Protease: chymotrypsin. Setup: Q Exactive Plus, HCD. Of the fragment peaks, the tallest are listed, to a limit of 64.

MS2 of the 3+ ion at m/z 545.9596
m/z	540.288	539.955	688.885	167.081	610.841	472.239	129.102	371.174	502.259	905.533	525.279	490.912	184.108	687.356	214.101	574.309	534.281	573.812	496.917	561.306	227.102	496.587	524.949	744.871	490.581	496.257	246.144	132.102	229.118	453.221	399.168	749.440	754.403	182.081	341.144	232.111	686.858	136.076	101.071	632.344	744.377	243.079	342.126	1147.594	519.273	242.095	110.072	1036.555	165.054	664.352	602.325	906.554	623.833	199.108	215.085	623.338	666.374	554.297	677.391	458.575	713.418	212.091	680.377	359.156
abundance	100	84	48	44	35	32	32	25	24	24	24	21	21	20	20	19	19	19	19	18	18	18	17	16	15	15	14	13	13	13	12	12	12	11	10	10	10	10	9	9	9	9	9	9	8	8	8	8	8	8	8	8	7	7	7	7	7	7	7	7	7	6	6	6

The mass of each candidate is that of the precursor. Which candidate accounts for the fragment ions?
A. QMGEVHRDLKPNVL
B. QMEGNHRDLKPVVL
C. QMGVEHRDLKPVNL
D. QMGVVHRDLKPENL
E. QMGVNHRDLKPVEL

D, QMGVVHRDLKPENL.

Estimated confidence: 99%
Fragment ions: 101.071 [a1], 110.072 [imm H], 132.102 [y1], 199.108 [internal PE-CO], 227.102 [internal PE], 229.118 [y2-NH3], 232.111 [a2], 242.095 [b2-H2O], 243.079 [b2-NH3], 246.144 [y2], 341.144 [internal PEN], 399.168 [b4-NH3], 453.221 [b8-H2O++], 472.239 [y4], 539.955 [precursor-H2O+++], 540.288 [precursor-NH3+++], 561.306 [y9++], 573.812 [b10-H2O++], 574.309 [b10-NH3++], 602.325 [y10-NH3++], 610.841 [y10++], 680.377 [y12-NH3++], 686.858 [b12-H2O++], 687.356 [b12-NH3++], 688.885 [y12++], 713.418 [y6], 744.377 [b13-NH3++], 754.403 [y13++], 1147.594 [b10-NH3]